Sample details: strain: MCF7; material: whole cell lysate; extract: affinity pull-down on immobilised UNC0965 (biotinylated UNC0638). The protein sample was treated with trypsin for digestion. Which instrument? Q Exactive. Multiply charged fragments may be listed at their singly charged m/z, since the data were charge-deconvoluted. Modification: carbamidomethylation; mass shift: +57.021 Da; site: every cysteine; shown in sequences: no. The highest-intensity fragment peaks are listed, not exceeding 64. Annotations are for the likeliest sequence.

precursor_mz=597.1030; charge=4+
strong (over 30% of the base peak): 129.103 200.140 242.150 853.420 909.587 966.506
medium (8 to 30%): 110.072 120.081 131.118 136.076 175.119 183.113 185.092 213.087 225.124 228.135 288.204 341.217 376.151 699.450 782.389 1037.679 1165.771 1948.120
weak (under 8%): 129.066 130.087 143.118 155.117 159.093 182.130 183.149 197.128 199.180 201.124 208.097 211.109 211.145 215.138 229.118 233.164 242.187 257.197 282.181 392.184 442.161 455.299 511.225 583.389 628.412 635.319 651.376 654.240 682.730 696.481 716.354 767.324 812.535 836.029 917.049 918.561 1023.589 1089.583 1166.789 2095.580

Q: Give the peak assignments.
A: y1 +R = 175.119 | y2 +I = 288.204 | y5 +LNI = 628.412 | y6 +A = 699.450 | y7 +I = 812.535 | y8 +P = 909.587 | y8 2+ = 455.299 | y9 +K = 1037.679 | y10 +K = 1165.771 | y10 2+ = 583.389 | y12 2+ +II = 696.481 | y15 2+ +YYD = 917.049 | y16 +D = 1948.120 | b2 +IQ = 242.150 | b3 +V = 341.217 | b6 +PDY = 716.354 | b2-NH3 = 225.124 | int(PI-CO) = 183.149 | int(PD-CO) = 185.092 | int(VP) = 197.128 | int(QV-CO) = 200.140 | int(DI-CO) = 201.124 | int(PI) = 211.145 | int(PD) = 213.087 | int(QV) = 228.135 | int(DI) = 229.118 | int(IK) = 242.187 | int(KK) = 257.197 | int(PIA) = 282.181 | int(PDY) = 376.151 | int(DYY) = 442.161 | int(PDYYD) = 654.240 | int(PDYYDI) = 767.324 | immonium Y = 136.076

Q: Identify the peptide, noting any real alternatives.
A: IQVPDYYDIIKKPIALNIIR
Estimated probability: 99%
Alternative assignments: n/a

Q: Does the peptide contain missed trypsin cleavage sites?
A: Yes, 1: after K11.